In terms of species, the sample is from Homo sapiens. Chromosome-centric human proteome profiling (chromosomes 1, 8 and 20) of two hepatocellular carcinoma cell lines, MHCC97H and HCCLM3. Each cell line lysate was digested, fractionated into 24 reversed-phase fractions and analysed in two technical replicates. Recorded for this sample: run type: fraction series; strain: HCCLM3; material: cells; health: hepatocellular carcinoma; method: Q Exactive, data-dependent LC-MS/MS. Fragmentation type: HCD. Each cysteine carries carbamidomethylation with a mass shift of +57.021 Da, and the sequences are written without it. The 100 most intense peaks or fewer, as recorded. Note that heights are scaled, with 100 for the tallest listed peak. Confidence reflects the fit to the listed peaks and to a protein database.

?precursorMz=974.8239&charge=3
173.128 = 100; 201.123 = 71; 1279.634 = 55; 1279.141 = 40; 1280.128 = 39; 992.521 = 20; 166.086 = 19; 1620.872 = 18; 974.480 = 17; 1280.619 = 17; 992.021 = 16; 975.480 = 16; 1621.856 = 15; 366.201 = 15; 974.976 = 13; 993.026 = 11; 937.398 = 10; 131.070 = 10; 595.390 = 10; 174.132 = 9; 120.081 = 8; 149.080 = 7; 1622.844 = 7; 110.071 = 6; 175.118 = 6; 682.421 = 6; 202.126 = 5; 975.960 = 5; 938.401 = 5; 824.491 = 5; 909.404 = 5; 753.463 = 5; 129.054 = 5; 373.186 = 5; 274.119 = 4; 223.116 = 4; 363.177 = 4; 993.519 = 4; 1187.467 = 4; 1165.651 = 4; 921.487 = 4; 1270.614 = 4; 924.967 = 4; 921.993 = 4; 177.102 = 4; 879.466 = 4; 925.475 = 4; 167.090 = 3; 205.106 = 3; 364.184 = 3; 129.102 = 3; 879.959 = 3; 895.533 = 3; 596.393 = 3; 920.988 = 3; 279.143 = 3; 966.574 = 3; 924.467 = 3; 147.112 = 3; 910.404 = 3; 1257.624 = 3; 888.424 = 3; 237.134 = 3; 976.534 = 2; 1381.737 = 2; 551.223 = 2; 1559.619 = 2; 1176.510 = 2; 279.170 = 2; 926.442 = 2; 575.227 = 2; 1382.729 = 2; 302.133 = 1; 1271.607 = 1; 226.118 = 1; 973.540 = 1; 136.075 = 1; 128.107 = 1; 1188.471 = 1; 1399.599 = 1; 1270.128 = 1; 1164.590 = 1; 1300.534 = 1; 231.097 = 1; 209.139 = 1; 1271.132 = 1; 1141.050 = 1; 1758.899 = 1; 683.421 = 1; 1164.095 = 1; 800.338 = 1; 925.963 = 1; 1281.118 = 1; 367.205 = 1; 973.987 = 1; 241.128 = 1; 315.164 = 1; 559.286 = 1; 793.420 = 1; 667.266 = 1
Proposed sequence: [Carbamyl]-PPKTEAASDPQHPAASEGAAAAAASPPLLR, 99%
PTMs: carbamylation on the N-terminus; Intensity explained: 38%; From protein: Synaptic vesicle membrane protein VAT-1 homolog (VAT1, Q99536); Residues: 20-49; Protein's organism: Homo sapiens; Observed mass: 2921.450 Da
Explained peaks: imm. H 110.071; y1 175.118; int. TEA 302.133; int. PQH 363.177; y5 595.390; y5 iso1 596.393; y6 682.421; y6 iso1 683.421; y7 753.463; y8 824.491; y19^2 879.466; y9 895.533; y10 966.574; y21^2 992.021; y21^2 iso1 992.521; y21^2 iso2 993.026; y21^2 iso3 993.519; y25^2 1164.095; y25^2 iso1 1164.590; y27-18^2 1270.128; y27-17^2 1270.614; y27^2 1279.141; y27^2 iso1 1279.634; y27^2 iso2 1280.128; y27^2 iso3 1280.619; y15 1381.737; y18 1620.872